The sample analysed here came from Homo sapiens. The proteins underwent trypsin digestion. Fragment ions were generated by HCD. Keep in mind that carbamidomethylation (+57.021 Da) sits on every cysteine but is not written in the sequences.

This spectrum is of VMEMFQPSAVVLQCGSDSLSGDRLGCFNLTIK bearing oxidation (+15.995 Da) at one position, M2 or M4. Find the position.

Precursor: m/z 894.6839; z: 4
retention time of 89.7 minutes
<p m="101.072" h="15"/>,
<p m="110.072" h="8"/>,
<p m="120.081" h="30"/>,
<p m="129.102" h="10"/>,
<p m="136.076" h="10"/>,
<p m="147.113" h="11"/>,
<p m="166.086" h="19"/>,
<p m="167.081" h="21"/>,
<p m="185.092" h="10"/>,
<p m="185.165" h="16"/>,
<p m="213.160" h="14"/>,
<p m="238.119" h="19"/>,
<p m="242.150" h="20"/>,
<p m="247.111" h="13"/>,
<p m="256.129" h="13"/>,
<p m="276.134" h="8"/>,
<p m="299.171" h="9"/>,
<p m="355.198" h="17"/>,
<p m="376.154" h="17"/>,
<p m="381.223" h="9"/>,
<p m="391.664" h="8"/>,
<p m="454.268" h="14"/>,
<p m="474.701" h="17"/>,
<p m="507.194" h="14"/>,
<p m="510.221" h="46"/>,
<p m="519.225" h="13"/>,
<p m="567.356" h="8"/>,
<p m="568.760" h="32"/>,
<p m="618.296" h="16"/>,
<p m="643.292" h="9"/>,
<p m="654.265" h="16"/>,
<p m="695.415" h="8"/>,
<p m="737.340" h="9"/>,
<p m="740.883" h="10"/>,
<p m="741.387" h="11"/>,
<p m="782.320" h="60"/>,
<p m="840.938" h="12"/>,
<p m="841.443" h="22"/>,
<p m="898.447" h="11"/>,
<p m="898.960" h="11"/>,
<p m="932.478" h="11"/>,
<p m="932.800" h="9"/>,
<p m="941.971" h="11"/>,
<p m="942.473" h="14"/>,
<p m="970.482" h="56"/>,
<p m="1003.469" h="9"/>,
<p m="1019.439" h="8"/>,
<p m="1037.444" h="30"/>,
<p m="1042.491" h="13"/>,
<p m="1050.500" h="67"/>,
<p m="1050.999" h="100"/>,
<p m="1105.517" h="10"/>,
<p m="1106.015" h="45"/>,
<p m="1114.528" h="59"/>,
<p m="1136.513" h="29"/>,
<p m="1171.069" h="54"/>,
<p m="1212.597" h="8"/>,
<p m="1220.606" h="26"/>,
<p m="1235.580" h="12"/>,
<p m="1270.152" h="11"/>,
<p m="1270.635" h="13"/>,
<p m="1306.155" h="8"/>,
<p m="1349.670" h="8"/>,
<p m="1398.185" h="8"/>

A modification at M2 accounts for b2 at 247.111 and b3 at 376.154, whereas one at M4 does not. The site is M2, and the peptide is written VM(ox)EMFQPSAVVLQCGSDSLSGDRLGCFNLTIK.

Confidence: 0.98
Labelled peaks:
| m/z | ion |
|---|---|
| 147.113 | y1 |
| 740.883 | y13^2 |
| 840.938 | y15^2 |
| 898.447 | y16^2 |
| 941.971 | y17^2 |
| 970.482 | y18^2 |
| 1050.500 | y19^2 |
| 1114.528 | y20^2 |
| 1171.069 | y21^2 |
| 1220.606 | y22^2 |
| 247.111 | b2 |
| 376.154 | b3 |
| 507.194 | b4 |
| 654.265 | b5 |
| 782.320 | b6 |
| 1037.444 | b9 |
| 1136.513 | b10 |
| 1235.580 | b11 |
| 129.102 | y1-18 |
| 1105.517 | y20-18^2 |
| 1106.015 | y20-17^2 |
| 1019.439 | b9-18 |
| 167.081 | internal PS-18 |
| 185.092 | internal PS |
| 185.165 | internal VL-28 |
| 213.160 | internal VL |
| 238.119 | internal PSA-18 |
| 242.150 | internal LQ |
| 256.129 | internal PSA |
| 276.134 | internal FQ |
| 355.198 | internal PSAV |
| 454.268 | internal PSAVV |
| 101.072 | imm(Q) |
| 120.081 | imm(F) |
| 741.387 | y13^2 13C |
| 841.443 | y15^2 13C |
| 942.473 | y17^2 13C |
| 1050.999 | y19^2 13C |